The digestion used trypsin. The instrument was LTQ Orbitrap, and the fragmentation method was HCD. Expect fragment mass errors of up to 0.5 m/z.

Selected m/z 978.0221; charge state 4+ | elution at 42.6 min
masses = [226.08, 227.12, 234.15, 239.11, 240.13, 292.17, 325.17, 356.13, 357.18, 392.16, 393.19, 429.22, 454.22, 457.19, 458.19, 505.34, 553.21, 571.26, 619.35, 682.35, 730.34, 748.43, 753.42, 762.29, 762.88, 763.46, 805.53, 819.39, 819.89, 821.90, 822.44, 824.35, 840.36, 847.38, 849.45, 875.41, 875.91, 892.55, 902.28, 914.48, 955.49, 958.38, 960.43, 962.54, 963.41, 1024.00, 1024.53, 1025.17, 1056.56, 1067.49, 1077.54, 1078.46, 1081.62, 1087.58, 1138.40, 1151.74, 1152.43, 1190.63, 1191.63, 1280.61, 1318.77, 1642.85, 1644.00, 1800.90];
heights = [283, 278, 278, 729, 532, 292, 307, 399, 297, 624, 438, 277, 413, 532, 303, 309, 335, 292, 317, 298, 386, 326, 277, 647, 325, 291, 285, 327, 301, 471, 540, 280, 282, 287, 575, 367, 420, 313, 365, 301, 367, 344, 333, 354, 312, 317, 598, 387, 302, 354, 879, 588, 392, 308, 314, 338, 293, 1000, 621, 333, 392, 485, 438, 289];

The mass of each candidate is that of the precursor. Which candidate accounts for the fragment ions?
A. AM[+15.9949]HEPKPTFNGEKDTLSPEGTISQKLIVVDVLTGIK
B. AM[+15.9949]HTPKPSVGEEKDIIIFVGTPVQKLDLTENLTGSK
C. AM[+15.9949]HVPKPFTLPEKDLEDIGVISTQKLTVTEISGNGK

B

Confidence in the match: secure, 98%
Assigned peaks: 1190.63 y11; 1077.54 y10; 762.29 b14^2+ or b7-17; 392.16 y4; 1191.63 y11 iso1; 1024.53 y19^2+; 1078.46 y10 iso1; 849.45 y8; 457.19 b4; 1642.85 y15; 821.90 b23^3+ or y15^2+; 1644.00 y15 iso1; 875.91 b16^2+; 356.13 b3; 1318.77 y12; 962.54 y9; 1151.74 y32^3+ or b11; 1280.61 b12; 819.39 b15^2+; 748.43 y7; 619.35 y6; 505.34 y5; 682.35 b6; 1800.90 y17; 234.15 y2; 429.22 a4